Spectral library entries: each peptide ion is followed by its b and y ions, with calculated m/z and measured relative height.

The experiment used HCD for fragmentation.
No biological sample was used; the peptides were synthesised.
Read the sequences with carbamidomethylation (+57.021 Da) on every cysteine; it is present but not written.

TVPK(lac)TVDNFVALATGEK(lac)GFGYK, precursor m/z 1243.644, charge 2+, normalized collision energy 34
mz:147.113 ab:29 "y1"
mz:201.123 ab:31 "b2"
mz:298.176 ab:100 "b3"
mz:310.176 ab:16 "y2"
mz:367.198 ab:58 "y3"
mz:498.292 ab:20 "b4"
mz:514.266 ab:29 "y4"
mz:571.287 ab:55 "y5"
mz:771.404 ab:37 "y6"
mz:900.446 ab:9 "y7"
mz:957.468 ab:30 "y8"
mz:1058.515 ab:32 "y9"
mz:1129.552 ab:44 "y10"
mz:1242.636 ab:37 "y11"
mz:1313.674 ab:50 "y12"
mz:1412.742 ab:24 "y13"
mz:1788.880 ab:43 "y16"

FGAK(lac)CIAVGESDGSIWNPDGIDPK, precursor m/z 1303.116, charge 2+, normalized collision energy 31
mz:147.113 ab:37 "y1"
mz:244.166 ab:100 "y2"
mz:276.134 ab:16 "b3"
mz:359.193 ab:36 "y3"
mz:472.277 ab:3 "y4"
mz:476.250 ab:61 "b4"
mz:529.298 ab:57 "y5"
mz:741.378 ab:70 "y7"
mz:855.421 ab:33 "y8"
mz:893.418 ab:4 "y17^2"
mz:976.492 ab:18 "b9"
mz:1041.500 ab:15 "y9"
mz:1154.584 ab:14 "y10"
mz:1298.638 ab:13 "y12"
mz:1364.615 ab:13 "b13"
mz:1500.697 ab:9 "y14"
mz:1629.739 ab:5 "y15"
mz:1686.761 ab:31 "y16"
mz:1785.829 ab:26 "y17"
mz:1856.866 ab:12 "y18"
mz:1969.950 ab:5 "y19"

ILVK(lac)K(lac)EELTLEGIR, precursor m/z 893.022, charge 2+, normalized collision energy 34
mz:175.119 ab:18 "y1"
mz:227.175 ab:71 "b2"
mz:288.203 ab:3 "y2"
mz:326.244 ab:8 "b3"
mz:345.224 ab:31 "y3"
mz:401.245 ab:16 "y7^2"
mz:474.267 ab:14 "y4"
mz:526.360 ab:8 "b4"
mz:530.288 ab:8 "y9^2"
mz:587.351 ab:16 "y5"
mz:630.346 ab:2 "y10^2"
mz:688.399 ab:31 "y6"
mz:726.476 ab:3 "b5"
mz:730.404 ab:10 "y11^2"
mz:801.483 ab:31 "y7"
mz:836.480 ab:1 "y13^2"
mz:855.519 ab:2 "b6"
mz:930.525 ab:39 "y8"
mz:984.561 ab:2 "b7"
mz:1059.568 ab:98 "y9"
mz:1259.684 ab:100 "y10"
mz:1459.800 ab:54 "y11"
mz:1558.869 ab:25 "y12"
mz:1671.953 ab:2 "y13"

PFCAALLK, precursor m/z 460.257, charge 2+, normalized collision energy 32
mz:147.113 ab:100 "y1"
mz:245.128 ab:31 "b2"
mz:260.197 ab:21 "y2"
mz:373.281 ab:9 "y3"
mz:405.159 ab:12 "b3"
mz:444.318 ab:6 "y4"
mz:476.196 ab:7 "b4"
mz:515.355 ab:18 "y5"
mz:547.233 ab:29 "b5"
mz:660.317 ab:20 "b6"
mz:675.386 ab:53 "y6"
mz:822.454 ab:61 "y7"

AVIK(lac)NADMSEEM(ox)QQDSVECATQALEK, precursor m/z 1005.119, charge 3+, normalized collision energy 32
mz:147.113 ab:86 "y1"
mz:171.113 ab:87 "b2"
mz:276.155 ab:89 "y2"
mz:284.197 ab:28 "b3"
mz:389.239 ab:80 "y3"
mz:460.277 ab:100 "y4"
mz:484.313 ab:78 "b4"
mz:566.271 ab:7 "b10^2"
mz:588.335 ab:51 "y5"
mz:598.356 ab:37 "b5"
mz:630.792 ab:6 "b11^2"
mz:669.393 ab:92 "b6"
mz:675.814 ab:1 "y12^2"
mz:689.383 ab:87 "y6"
mz:760.420 ab:91 "y7"
mz:784.420 ab:56 "b7"
mz:832.369 ab:20 "b14^2"
mz:877.390 ab:3 "y15^2"
mz:915.460 ab:48 "b8"
mz:982.932 ab:5 "b17^2"
mz:1002.492 ab:23 "b9"
mz:1049.949 ab:2 "y18^2"
mz:1131.535 ab:35 "b10"
mz:1162.988 ab:2 "b20^2"
mz:1172.983 ab:4 "y20^2"
mz:1260.578 ab:28 "b11"
mz:1407.613 ab:7 "b12"
mz:1535.672 ab:7 "b13"
mz:1663.730 ab:2 "b14"
mz:1753.773 ab:2 "y15"
mz:1778.757 ab:4 "b15"
mz:1865.789 ab:2 "b16"

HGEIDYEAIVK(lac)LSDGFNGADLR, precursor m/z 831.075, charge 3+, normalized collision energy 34
mz:175.119 ab:32 "y1"
mz:195.088 ab:7 "b2"
mz:288.203 ab:100 "y2"
mz:324.130 ab:11 "b3"
mz:403.230 ab:8 "y3"
mz:437.214 ab:9 "b4"
mz:458.196 ab:17 "b8^2"
mz:531.289 ab:12 "y5"
mz:552.241 ab:12 "b5"
mz:564.272 ab:9 "b10^2"
mz:645.331 ab:18 "y6"
mz:715.305 ab:19 "b6"
mz:792.400 ab:12 "y7"
mz:844.347 ab:33 "b7"
mz:849.421 ab:55 "y8"
mz:850.412 ab:41 "b15^2"
mz:915.384 ab:75 "b8"
mz:964.448 ab:37 "y9"
mz:1028.468 ab:80 "b9"
mz:1051.480 ab:90 "y10"
mz:1127.537 ab:64 "b10"
mz:1164.564 ab:47 "y11"
mz:1327.653 ab:12 "b11"
mz:1364.680 ab:17 "y12"
mz:1463.749 ab:9 "y13"

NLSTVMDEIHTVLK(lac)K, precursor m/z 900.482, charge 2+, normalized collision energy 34
mz:147.113 ab:19 "y1"
mz:228.134 ab:100 "b2"
mz:315.166 ab:17 "b3"
mz:347.229 ab:38 "y2"
mz:416.214 ab:5 "b4"
mz:460.313 ab:29 "y3"
mz:515.282 ab:9 "b5"
mz:559.381 ab:16 "y4"
mz:643.345 ab:9 "y10^2"
mz:660.429 ab:27 "y5"
mz:692.879 ab:5 "y11^2"
mz:743.403 ab:8 "y12^2"
mz:786.919 ab:13 "y13^2"
mz:797.488 ab:52 "y6"
mz:910.572 ab:20 "y7"
mz:1039.615 ab:15 "y8"
mz:1154.642 ab:45 "y9"
mz:1241.583 ab:5 "b11"
mz:1285.682 ab:86 "y10"
mz:1340.651 ab:6 "b12"
mz:1384.750 ab:31 "y11"
mz:1453.736 ab:28 "b13"
mz:1485.798 ab:26 "y12"
mz:1572.830 ab:36 "y13"

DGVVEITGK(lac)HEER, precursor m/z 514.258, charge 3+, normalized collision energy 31
mz:173.056 ab:21 "b2"
mz:175.119 ab:100 "y1"
mz:272.124 ab:44 "b3"
mz:285.635 ab:5 "y4^2"
mz:304.162 ab:15 "y2"
mz:371.193 ab:7 "b4"
mz:385.693 ab:4 "y5^2"
mz:414.204 ab:18 "y6^2"
mz:433.204 ab:14 "y3"
mz:464.728 ab:56 "y7^2"
mz:500.235 ab:2 "b5"
mz:521.270 ab:50 "y8^2"
mz:570.263 ab:30 "y4"
mz:585.791 ab:53 "y9^2"
mz:635.325 ab:55 "y10^2"
mz:684.859 ab:2 "y11^2"
mz:714.367 ab:1 "b7"
mz:770.379 ab:10 "y5"
mz:771.388 ab:3 "b8"
mz:827.401 ab:33 "y6"
mz:928.448 ab:51 "y7"
mz:1041.532 ab:19 "y8"
mz:1170.575 ab:3 "y9"